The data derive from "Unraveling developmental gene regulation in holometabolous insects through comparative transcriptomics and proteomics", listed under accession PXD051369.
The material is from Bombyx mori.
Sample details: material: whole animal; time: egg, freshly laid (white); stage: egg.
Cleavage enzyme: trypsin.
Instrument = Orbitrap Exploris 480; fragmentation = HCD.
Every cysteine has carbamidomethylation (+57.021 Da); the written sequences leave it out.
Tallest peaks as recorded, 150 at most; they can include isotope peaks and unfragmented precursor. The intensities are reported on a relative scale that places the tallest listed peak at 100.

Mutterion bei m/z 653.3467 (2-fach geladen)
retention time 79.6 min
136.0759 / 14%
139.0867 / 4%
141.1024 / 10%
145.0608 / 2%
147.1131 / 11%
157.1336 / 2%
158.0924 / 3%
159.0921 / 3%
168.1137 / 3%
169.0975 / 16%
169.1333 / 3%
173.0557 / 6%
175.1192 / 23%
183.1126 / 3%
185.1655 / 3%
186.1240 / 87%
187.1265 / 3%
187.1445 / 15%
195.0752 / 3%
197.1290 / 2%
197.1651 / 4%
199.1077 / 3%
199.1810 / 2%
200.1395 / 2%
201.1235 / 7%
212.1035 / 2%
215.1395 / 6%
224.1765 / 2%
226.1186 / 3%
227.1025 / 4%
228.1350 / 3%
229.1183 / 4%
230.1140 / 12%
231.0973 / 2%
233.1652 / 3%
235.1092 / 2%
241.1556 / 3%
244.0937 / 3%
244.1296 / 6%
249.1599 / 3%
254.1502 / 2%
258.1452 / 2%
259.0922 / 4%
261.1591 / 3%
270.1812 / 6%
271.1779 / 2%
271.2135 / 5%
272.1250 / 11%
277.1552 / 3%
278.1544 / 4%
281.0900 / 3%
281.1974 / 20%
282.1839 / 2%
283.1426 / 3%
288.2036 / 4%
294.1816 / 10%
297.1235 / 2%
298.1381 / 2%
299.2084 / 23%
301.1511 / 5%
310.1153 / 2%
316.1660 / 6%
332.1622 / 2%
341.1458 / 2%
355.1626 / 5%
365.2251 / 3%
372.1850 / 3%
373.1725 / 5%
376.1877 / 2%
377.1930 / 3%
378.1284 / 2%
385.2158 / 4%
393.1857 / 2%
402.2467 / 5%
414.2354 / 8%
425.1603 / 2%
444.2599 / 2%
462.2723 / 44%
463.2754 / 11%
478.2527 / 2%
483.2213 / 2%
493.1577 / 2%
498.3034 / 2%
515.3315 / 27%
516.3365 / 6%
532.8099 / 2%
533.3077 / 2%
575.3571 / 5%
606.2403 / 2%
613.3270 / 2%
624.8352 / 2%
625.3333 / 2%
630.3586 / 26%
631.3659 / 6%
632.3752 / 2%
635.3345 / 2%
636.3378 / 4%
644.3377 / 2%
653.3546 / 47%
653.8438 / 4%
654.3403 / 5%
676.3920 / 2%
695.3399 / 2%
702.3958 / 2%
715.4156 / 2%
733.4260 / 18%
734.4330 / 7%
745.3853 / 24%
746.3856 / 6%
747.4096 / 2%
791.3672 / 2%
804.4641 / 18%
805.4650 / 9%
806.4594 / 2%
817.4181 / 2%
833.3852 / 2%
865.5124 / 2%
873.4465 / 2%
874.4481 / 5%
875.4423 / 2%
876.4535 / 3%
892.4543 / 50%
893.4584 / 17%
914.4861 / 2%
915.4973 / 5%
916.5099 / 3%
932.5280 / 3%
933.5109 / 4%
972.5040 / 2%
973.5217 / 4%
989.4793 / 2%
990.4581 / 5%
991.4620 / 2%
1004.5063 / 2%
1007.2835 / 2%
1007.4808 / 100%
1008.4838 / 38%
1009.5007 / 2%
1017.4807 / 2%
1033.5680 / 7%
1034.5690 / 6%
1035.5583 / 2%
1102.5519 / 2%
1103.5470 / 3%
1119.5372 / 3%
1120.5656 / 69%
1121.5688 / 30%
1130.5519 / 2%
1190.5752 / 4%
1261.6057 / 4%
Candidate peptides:
- GKIDFDDLNLR | 99%
Modifications: none
Calculated monoisotopic mass: 1304.6725 Da
Precursor error: +4.9 ppm
Bonds covered: 10 of 10
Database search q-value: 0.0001
Protein match: Restnol dehydrogenase (A0A8R1WI85)
Location: 186-196
Observed mass: 1304.679 Da
Order not fixed by the main ion series: none
Fragment ions:
158.0924 y(1)-NH3+
168.1137 b(2)-H2O+
169.0975 b(2)-NH3+
175.1192 y(1)+
186.1240 b(2)+
187.1265 b(2)+ iso1
200.1395 int LN-CO
201.1235 int ID-CO
228.1350 int LN
229.1183 int ID
271.1779 y(2)-NH3+
271.2135 a(3)+
281.1974 b(3)-H2O+
282.1839 b(3)-NH3+
288.2036 y(2)+
299.2084 b(3)+
376.1877 int IDF
378.1284 int DFD
385.2158 y(3)-NH3+
402.2467 y(3)+
414.2354 b(4)+
493.1577 int DFDD
498.3034 y(4)-NH3+
515.3315 y(4)+
516.3365 y(4)+ iso1
613.3270 y(5)-NH3+
624.8352 y(10)++
625.3333 y(10)++ iso1
630.3586 y(5)+
631.3659 y(5)+ iso1
644.3377 parent-H2O++
745.3853 y(6)+
746.3856 y(6)+ iso1
874.4481 y(7)-H2O+
892.4543 y(7)+
893.4584 y(7)+ iso1
989.4793 y(8)-H2O+
990.4581 y(8)-NH3+
991.4620 y(8)-NH3+ iso1
1007.4808 y(8)+
1008.4838 y(8)+ iso1
1102.5519 y(9)-H2O+
1103.5470 y(9)-NH3+
1120.5656 y(9)+
1121.5688 y(9)+ iso1
Apparently also in the isolation window: TIEEILAADQEDESLRK (3+), giving y(1)+ 147.1131, b(2)+ 215.1395, y(5)+ 632.3752, y(8)+ 1004.5063, y(9)+ 1119.5372, y(10)+ 1190.5752, y(11)+ 1261.6057